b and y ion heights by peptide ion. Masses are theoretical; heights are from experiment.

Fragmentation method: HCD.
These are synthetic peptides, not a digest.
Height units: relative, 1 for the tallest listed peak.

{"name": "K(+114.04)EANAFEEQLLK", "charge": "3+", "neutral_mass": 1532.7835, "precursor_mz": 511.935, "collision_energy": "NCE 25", "ions": [[147.113, 0.130, "y1"], [260.197, 0.110, "y2"], [279.138, 0.020, "b4++"], [314.656, 0.030, "b5++"], [372.188, 0.040, "b2"], [373.281, 0.060, "y3"], [380.216, 0.010, "y6++"], [388.190, 0.020, "b6++"], [443.225, 0.040, "b3"], [452.712, 0.020, "b7++"], [453.750, 0.120, "y7++"], [501.340, 0.070, "y4"], [517.233, 0.020, "b8++"], [557.268, 0.190, "b4"], [581.262, 0.040, "b9++"], [628.305, 1.000, "b5"], [630.382, 0.360, "y5"], [637.804, 0.040, "b10++"], [759.425, 0.900, "y6"], [775.373, 0.190, "b6"], [904.416, 0.040, "b7"], [906.493, 0.170, "y7"], [977.530, 0.020, "y8"], [1161.517, 0.020, "b9"], [1274.601, 0.020, "b10"]]}

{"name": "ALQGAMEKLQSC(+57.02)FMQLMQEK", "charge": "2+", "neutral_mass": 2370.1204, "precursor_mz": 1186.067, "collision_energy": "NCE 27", "ions": [[942.508, 1.000, "b9"], [1070.566, 1.000, "b10"], [1301.569, 1.000, "y10"], [1429.627, 1.000, "y11"], [1542.711, 1.000, "y12"]]}

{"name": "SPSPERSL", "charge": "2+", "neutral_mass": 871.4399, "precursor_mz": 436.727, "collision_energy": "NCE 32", "ions": [[185.092, 0.420, "b2"], [219.134, 0.010, "y2"], [272.124, 0.070, "b3"], [301.169, 0.300, "y5++"], [344.685, 0.040, "y6++"], [375.235, 0.070, "y3"], [393.211, 0.120, "y7++"], [504.278, 0.120, "y4"], [601.330, 1.000, "y5"], [688.362, 0.800, "y6"], [785.415, 0.050, "y7"]]}

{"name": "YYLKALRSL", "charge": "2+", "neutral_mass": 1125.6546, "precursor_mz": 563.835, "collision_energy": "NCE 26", "ions": [[327.134, 0.750, "b2"], [344.229, 0.090, "y6++"], [375.235, 0.070, "y3"], [400.771, 0.530, "y7++"], [440.218, 0.170, "b3"], [454.771, 0.130, "b7++"], [482.303, 0.410, "y8++"], [488.319, 0.240, "y4"], [498.287, 0.050, "b8++"], [559.356, 1.000, "y5"], [568.313, 0.060, "b4"], [639.350, 0.080, "b5"], [687.451, 0.840, "y6"], [752.434, 0.030, "b6"], [800.535, 0.880, "y7"], [963.599, 0.070, "y8"]]}

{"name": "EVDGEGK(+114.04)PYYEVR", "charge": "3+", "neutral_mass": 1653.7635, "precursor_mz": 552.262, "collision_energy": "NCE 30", "ions": [[175.119, 0.040, "y1"], [229.118, 0.050, "b2"], [274.187, 0.120, "y2"], [283.650, 0.020, "y4++"], [403.230, 0.100, "y3"], [413.708, 0.380, "y6++"], [530.209, 0.010, "b5"], [534.777, 0.030, "y7++"], [563.288, 0.020, "y8++"], [566.293, 0.330, "y4"], [656.320, 0.030, "y10++"], [713.833, 0.040, "y11++"], [729.357, 0.220, "y5"], [826.409, 1.000, "y6"], [829.369, 0.020, "b7"], [1125.569, 0.020, "y8"]]}

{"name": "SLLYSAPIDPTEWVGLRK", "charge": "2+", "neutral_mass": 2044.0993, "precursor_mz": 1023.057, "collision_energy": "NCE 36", "ions": [[147.113, 0.020, "y1"], [201.123, 0.420, "b2"], [303.214, 0.030, "y2"], [314.207, 0.230, "b3"], [473.319, 0.070, "y4"], [572.388, 0.040, "y5"], [758.467, 0.090, "y6"], [887.510, 0.020, "y7"], [988.557, 0.030, "y8"], [1085.610, 1.000, "y9"], [1200.637, 0.070, "y10"], [1313.721, 0.030, "y11"], [1410.774, 0.340, "y12"], [1481.811, 0.050, "y13"], [1568.843, 0.070, "y14"]]}

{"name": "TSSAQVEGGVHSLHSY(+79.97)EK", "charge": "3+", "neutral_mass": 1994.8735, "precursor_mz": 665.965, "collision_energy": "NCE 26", "ions": [[147.113, 0.010, "y1"], [189.087, 0.240, "b2"], [276.119, 0.040, "b3"], [347.156, 0.050, "b4"], [372.142, 0.010, "y5++"], [475.215, 0.060, "b5"], [540.729, 0.020, "y8++"], [574.283, 0.080, "b6"], [590.263, 0.020, "y9++"], [606.217, 0.020, "y4"], [647.285, 0.240, "y11++"], [711.806, 0.430, "y12++"], [743.276, 0.040, "y5"], [761.340, 0.720, "y13++"], [817.369, 0.260, "b9"], [825.370, 0.220, "y14++"], [860.888, 0.380, "y15++"], [904.404, 1.000, "y16++"], [943.392, 0.020, "y7"], [947.920, 0.130, "y17++"], [1080.451, 0.020, "y8"], [1293.562, 0.020, "y11"]]}

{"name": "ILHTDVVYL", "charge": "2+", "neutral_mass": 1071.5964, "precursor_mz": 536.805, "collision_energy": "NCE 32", "ions": [[132.102, 0.410, "y1"], [227.175, 0.010, "b2"], [290.658, 0.020, "b5++"], [295.165, 0.790, "y2"], [364.234, 0.230, "b3"], [465.282, 0.080, "b4"], [580.309, 0.440, "b5"], [679.377, 1.000, "b6"], [778.446, 0.800, "b7"], [941.509, 0.100, "b8"]]}